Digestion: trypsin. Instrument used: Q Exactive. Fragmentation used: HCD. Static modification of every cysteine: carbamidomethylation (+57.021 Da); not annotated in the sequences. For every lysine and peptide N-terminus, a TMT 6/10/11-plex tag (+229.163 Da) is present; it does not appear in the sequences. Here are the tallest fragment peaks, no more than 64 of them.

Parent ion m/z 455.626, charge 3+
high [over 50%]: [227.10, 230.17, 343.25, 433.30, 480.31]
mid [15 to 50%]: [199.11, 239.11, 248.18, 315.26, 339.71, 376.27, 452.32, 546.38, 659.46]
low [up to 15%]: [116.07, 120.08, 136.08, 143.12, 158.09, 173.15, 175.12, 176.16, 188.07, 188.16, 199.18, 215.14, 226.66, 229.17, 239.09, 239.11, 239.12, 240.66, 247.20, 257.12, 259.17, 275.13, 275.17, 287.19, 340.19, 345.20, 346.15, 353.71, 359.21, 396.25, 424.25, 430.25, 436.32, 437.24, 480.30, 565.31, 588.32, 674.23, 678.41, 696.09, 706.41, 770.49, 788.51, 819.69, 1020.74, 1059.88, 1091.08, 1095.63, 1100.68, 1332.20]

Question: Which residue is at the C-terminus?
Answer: K = lysine.

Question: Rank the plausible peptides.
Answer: LHPELLGK (very high)

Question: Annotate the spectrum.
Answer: PE-CO internal = 199.11; PE internal = 227.10; cleaved tag = 230.17; b2 2+ = 240.66; a1 = 315.26; PEL internal = 340.19; b1 = 343.25; b4 2+ = 353.71; y1 = 376.27; y2 = 433.30; a2 = 452.32; b2 = 480.31; y3 = 546.38; y4 = 659.46; a4 = 678.41; b4 = 706.41; y5-H2O = 770.49; y5 = 788.51

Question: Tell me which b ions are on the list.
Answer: b1, b2 and b4.

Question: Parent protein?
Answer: Fructose-bisphosphate aldolase (fba, A0A2C5WUS4, Ceratocystis fimbriata), residues 234 to 241.

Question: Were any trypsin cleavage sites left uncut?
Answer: No, none.

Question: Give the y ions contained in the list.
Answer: y1, y2, y3, y4 and y5.